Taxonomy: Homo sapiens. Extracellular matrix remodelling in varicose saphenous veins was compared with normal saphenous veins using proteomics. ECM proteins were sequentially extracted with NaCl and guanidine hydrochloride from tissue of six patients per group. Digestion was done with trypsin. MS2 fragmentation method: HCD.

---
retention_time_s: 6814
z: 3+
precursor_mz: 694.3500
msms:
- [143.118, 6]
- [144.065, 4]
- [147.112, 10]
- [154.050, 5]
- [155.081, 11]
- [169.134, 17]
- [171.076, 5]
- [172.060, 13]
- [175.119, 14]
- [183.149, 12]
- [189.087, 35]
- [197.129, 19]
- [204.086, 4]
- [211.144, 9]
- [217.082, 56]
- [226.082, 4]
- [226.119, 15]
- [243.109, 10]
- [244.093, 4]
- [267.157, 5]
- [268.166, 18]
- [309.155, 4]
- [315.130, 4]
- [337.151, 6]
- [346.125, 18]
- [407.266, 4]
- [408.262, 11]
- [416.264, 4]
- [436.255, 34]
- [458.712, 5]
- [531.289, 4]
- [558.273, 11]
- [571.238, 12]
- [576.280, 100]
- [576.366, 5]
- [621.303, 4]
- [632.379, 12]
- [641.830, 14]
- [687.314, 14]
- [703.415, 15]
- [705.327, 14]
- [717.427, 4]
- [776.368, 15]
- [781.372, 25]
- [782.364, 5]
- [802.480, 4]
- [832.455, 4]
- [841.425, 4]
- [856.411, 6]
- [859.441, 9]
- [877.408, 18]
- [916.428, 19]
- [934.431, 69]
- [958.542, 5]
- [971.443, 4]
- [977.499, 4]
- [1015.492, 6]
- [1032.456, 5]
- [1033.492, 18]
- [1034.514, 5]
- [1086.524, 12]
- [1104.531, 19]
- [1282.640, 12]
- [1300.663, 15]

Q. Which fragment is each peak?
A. 147.112 is y1 +K, 576.280 is y6, 705.327 is y7 +E, 776.368 is y8 +A, 877.408 is y9 +T, 934.431 is y10 +G, 1033.492 is y11 +V, 1104.531 is y12 +A, 1300.663 is y14 +PV, 217.082 is b2 +SE, 346.125 is b3 +E, 571.238 is b6 +PGA, 781.372 is b8 +PL, 977.499 is b10 +PV, 558.273 is y6-18, 687.314 is y7-18, 916.428 is y10-18, 458.712 is y10-18(2+), 1015.492 is y11-18, 1086.524 is y12-18, 1282.640 is y14-18, 641.830 is y14-18(2+), 859.441 is y19-18(2+), 189.087 is a2, 155.081 is int PG, 169.134 is int PV-28, 183.149 is int PL-28, 197.129 is int PV, 211.144 is int PL, 226.119 is int PGA, 268.166 is int PVA, 407.266 is int PLPV, 436.255 is int PGAPL

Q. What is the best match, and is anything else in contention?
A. SEEPGAPLPVAVGTAEPGGSMK 90%